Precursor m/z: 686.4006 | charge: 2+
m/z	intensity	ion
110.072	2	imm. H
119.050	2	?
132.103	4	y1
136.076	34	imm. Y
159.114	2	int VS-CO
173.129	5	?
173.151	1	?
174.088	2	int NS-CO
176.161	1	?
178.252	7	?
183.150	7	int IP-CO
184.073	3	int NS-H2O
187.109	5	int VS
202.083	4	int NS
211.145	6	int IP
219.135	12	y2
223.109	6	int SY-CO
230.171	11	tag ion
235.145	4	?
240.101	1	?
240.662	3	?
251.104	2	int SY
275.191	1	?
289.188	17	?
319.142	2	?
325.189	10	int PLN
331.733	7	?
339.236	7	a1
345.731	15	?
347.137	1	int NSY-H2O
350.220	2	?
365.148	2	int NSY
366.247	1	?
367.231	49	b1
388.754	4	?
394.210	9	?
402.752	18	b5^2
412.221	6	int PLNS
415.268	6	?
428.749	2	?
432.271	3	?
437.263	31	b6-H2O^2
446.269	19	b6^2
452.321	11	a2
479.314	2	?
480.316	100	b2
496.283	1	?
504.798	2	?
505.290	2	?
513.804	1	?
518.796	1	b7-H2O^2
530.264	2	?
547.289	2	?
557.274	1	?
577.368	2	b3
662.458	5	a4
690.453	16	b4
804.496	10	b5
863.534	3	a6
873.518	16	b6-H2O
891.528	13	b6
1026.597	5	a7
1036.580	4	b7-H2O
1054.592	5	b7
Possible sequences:
1. (+229.16)-HIPLNSYVSL [almost certain, 99%]
Share of listed intensity explained: 80%
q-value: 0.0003
Species: Desulfitobacterium hafniense
Precursor neutral mass: 1370.787 Da
Termini: one end was not made by the enzyme
Residues the ladder does not order: none

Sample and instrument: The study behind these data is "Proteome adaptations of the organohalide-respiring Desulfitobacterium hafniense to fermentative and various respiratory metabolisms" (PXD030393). The material is from Desulfitobacterium hafniense DCB-2. Sample details: strain: DCB-2; material: cells; extract: OFF-Gel peptide fraction; fraction: 09. The proteins had been digested by trypsin. Which instrument and fragmentation? Orbitrap Fusion Lumos and HCD.